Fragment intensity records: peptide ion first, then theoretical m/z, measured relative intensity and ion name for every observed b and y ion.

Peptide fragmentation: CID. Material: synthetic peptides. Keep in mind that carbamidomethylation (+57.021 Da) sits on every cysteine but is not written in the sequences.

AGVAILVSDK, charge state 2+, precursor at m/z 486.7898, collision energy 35
561.324: 100 <y5>
745.445: 93 <y7>
674.408: 75 <y6>
349.172: 68 <y3>
448.240: 65 <y4>
412.255: 64 <b5>
624.408: 57 <b7>
525.340: 55 <b6>
299.171: 40 <b4>
422.761: 34 <y8++>
228.134: 30 <b3>
711.440: 13 <b8>
262.140: 12 <y2>
844.514: 10 <y8>
826.467: 5 <b9>
373.226: 5 <y7++>
147.113: 3 <y1>
901.535: 2 <y9>
451.271: 2 <y9++>

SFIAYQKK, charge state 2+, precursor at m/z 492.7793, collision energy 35
637.367: 100 <y5>
750.451: 85 <y6>
566.330: 55 <y4>
235.108: 49 <b2>
348.192: 24 <b3>
419.229: 7 <b4>
419.727: 7 <b7++>
403.266: 7 <y3>
275.208: 6 <y2>
582.292: 3 <b5>
710.351: 3 <b6>
838.446: 1 <b7>
897.519: 1 <y7>

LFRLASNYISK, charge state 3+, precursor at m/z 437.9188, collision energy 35
599.833: 100 <y10++>
526.298: 35 <y9++>
347.229: 25 <y3>
510.292: 20 <y4>
711.367: 18 <y6>
601.382: 12 <b5>
301.195: 12 <b5++>
624.335: 10 <y5>
234.145: 10 <y2>
483.264: 9 <b8++>
356.187: 7 <y6++>
401.732: 6 <b7++>
417.261: 5 <b3>
802.457: 5 <b7>
688.414: 5 <b6>
261.160: 4 <b2>
344.711: 4 <b6++>
312.671: 4 <y5++>
530.345: 3 <b4>
583.322: 3 <b10++>
391.706: 3 <y7++>
255.650: 3 <y4++>
965.520: 2 <b8>
147.113: 2 <y1>
539.806: 2 <b9++>
782.404: 2 <y7>
265.676: 1 <b4++>
209.134: 1 <b3++>
448.248: 1 <y8++>
174.118: 1 <y3++>
895.488: 1 <y8>

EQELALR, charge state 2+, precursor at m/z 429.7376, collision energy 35
359.240: 100 <y3>
288.203: 76 <y2>
601.367: 27 <y5>
175.119: 24 <y1>
472.324: 23 <y4>
258.108: 2 <b2>
301.187: 1 <y5++>
387.151: 1 <b3>
684.356: 1 <b6>
365.216: 1 <y6++>
500.235: 1 <b4>
571.272: 1 <b5>
236.666: 1 <y4++>
729.425: 1 <y6>

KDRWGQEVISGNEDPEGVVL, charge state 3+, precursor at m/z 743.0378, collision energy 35
998.972: 100 <b18++>
999.501: 100 <b8>
1048.506: 34 <b19++>
949.437: 12 <b17++>
807.879: 5 <b14++>
992.492: 4 <y18++>
556.796: 3 <b9++>
857.425: 3 <y8>
231.170: 3 <y2>
920.927: 2 <b16++>
728.383: 2 <y7>
628.823: 2 <b11++>
500.254: 2 <b8++>
685.844: 1 <b12++>
613.356: 1 <y6>
856.405: 1 <b15++>
600.312: 1 <b10++>
1115.521: 1 <y11>
586.310: 1 <b4>
971.468: 1 <y9>
1028.490: 1 <y10>
750.365: 1 <b13++>
1228.606: 1 <y12>
387.260: 1 <y4>
1112.585: 1 <b9>
386.198: 1 <b6++>
643.331: 1 <b5>
244.129: 1 <b2>
400.230: 1 <b3>
330.239: 1 <y3>
322.169: 1 <b5++>
771.390: 1 <b6>
1256.638: 1 <b11>
1614.751: 1 <b14>
1456.717: 1 <y14>
1584.775: 1 <y15>
1327.674: 1 <y13>
1641.797: 1 <y16>

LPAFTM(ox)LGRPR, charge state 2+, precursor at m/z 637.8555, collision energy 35
598.378: 100 <y5>
272.172: 66 <y2>
581.313: 65 <y10++>
1003.539: 61 <b9>
846.461: 48 <y7>
428.273: 44 <y3>
532.787: 31 <y9++>
429.250: 27 <b4>
485.294: 25 <y4>
745.414: 22 <y6>
550.800: 22 <b10++>
847.438: 21 <b8>
497.269: 18 <y8++>
502.273: 18 <b9++>
790.417: 17 <b7>
530.297: 16 <b5>
1100.592: 15 <b10>
211.144: 13 <b2>
282.181: 12 <b3>
677.333: 9 <b6>
993.530: 8 <y8>
373.211: 8 <y6++>
1064.567: 8 <y9>
423.734: 4 <y7++>
299.693: 3 <y5++>
1161.620: 2 <y10>